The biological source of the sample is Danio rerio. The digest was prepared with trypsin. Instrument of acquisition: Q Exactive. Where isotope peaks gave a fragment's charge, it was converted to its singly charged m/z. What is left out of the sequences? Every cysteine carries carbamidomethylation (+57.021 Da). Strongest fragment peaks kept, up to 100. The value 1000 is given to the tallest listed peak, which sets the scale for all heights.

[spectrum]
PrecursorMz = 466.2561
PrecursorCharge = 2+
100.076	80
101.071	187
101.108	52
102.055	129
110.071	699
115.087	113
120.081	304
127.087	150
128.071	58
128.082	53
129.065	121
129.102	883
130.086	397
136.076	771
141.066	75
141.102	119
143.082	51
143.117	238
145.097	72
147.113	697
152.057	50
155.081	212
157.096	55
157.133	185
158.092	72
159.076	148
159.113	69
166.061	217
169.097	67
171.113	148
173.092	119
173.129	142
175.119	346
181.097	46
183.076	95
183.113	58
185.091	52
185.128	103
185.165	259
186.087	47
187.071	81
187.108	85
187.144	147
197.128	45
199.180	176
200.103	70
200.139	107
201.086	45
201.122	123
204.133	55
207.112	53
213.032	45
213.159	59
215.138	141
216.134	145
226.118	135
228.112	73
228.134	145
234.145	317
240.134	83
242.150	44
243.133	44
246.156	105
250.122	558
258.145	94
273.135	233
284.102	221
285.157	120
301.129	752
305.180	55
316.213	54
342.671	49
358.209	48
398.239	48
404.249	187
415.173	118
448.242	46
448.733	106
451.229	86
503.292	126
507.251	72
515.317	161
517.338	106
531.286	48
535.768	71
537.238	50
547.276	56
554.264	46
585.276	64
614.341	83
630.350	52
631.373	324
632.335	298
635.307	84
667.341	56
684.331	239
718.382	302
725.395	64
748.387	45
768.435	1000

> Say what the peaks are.
y1 (147.11); y2 (234.15); y4 (404.25); y5 (517.34); y6 (631.37); y7 (768.44); b2 (301.13); b3 (415.17); b5 (585.28); y1-H2O (129.10); y1-NH3 (130.09); y2-H2O (216.13); a2 (273.14); internal GLS-H2O (240.13); internal GLS (258.15); internal NIG (285.16); internal NIGL (398.24); Imm-K (101.11); Imm-H (110.07); Imm-Y (136.08)

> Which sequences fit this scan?
* YHNIGLSK	90%

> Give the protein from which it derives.
Heterogeneous nuclear ribonucleoprotein D0 (hnrnpd, A4QP67), residues 201 to 208.

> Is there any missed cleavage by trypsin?
It has none.